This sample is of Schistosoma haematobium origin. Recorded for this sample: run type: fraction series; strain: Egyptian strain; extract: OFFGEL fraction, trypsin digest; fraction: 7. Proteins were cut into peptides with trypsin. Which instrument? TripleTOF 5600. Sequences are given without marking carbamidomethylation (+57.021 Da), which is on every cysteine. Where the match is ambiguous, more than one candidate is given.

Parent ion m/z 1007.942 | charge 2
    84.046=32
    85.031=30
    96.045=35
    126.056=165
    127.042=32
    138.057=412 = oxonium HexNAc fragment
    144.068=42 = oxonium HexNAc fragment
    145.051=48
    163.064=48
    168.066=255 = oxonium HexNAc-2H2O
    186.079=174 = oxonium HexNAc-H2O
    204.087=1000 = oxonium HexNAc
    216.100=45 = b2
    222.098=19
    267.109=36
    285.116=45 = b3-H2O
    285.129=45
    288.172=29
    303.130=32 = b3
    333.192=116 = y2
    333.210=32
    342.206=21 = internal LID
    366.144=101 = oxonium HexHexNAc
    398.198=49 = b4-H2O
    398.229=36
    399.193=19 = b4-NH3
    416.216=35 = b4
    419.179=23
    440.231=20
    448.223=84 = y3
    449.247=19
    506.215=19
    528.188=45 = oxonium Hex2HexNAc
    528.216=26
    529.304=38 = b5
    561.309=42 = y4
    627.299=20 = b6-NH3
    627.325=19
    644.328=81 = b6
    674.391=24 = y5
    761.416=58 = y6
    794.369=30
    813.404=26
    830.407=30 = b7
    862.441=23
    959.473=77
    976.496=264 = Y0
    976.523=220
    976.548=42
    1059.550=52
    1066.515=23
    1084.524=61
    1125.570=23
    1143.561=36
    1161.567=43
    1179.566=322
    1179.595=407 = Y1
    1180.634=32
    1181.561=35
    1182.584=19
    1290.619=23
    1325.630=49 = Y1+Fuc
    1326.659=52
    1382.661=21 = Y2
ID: N[Glycan:HexNAc2Hex3Fuc1]TSLIDWK, probability 90%
Modifications: an N-glycan of composition HexNAc2Hex3Fuc1 on N1
Chemical formula: C84H135N13O43
Share of listed intensity explained: 65%
Cleavages seen: 6 of 7
Observed mass: 2013.869 Da